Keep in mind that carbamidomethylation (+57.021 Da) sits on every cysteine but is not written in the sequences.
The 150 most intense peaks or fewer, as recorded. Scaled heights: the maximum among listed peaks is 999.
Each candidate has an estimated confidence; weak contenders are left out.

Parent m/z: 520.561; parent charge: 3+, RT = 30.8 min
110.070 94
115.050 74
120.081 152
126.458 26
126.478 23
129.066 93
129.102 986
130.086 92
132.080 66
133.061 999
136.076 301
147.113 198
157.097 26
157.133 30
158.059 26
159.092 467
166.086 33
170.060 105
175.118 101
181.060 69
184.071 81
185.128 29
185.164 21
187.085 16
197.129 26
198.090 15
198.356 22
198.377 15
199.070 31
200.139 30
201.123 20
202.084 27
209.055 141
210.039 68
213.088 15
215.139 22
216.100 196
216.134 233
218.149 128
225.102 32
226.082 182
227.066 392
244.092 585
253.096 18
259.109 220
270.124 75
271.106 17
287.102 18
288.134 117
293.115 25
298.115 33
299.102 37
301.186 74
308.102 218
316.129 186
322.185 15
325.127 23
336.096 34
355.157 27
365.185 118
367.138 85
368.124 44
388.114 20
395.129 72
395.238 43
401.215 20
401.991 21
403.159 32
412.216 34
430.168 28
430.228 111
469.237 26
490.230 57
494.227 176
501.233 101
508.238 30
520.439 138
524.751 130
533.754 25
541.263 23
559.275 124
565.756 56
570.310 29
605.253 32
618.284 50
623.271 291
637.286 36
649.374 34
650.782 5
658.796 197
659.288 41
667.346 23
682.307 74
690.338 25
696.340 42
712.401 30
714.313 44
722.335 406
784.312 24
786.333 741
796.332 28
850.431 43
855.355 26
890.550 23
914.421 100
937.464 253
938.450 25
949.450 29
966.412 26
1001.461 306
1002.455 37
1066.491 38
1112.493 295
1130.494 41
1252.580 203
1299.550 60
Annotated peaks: 147.113 (y1+ +K) | 218.149 (y2+ +A) | 365.185 (y3+ +M[Oxidation]) | 494.227 (y4+ +E) | 623.271 (y5+ +E) | 786.333 (y6+ +Y) | 914.421 (y7+ +K) | 1001.461 (y8+ +S) | 501.233 (y8++) | 1130.494 (y9+ +E) | 565.756 (y9++) | 658.796 (y10++ +W) | 244.092 (b2+ +DQ) | 430.168 (b3+ +W) | 129.102 (y1-H2O+) | 130.086 (y1-NH3+) | 200.139 (y2-H2O+) | 201.123 (y2-NH3+) | 301.186 (y3-CH4SO+) | 430.228 (y4-CH4SO+) | 559.275 (y5-CH4SO+) | 605.253 (y5-H2O+) | 722.335 (y6-CH4SO+) | 850.431 (y7-CH4SO+) | 937.464 (y8-CH4SO+) | 469.237 (y8-CH4SO++) | 1112.493 (y9-H2O+) | 533.754 (y9-CH4SO++) | 1252.580 (y10-CH4SO+) | 1299.550 (y10-NH3+) | 714.313 (y11-NH3++) | 226.082 (b2-H2O+) | 227.066 (b2-NH3+) | 216.100 (a2+) | 216.134 (int(SK)) | 288.134 (int(WE-CO)) | 293.115 (int(YE)) | 316.129 (int(WE)) | 403.159 (int(WES)) | 508.238 (int(ESKY)) | 136.076 (imm. Y) | 159.092 (imm. W)
Assignment: DQWESKYEEM[Oxidation]AK
Certainty: very high, 99%
Matched intensity: 64%
Neutral mass: 1558.661 Da

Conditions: Organism(s): Sordaria macrospora. Experimental condition: strain: R19027 (wild type); genotype: wild type; genome: PRJNA391581; material: mycelium; time: 7 days; medium: BMM liquid medium; method: trypsin digestion, pH 8. Protease: trypsin.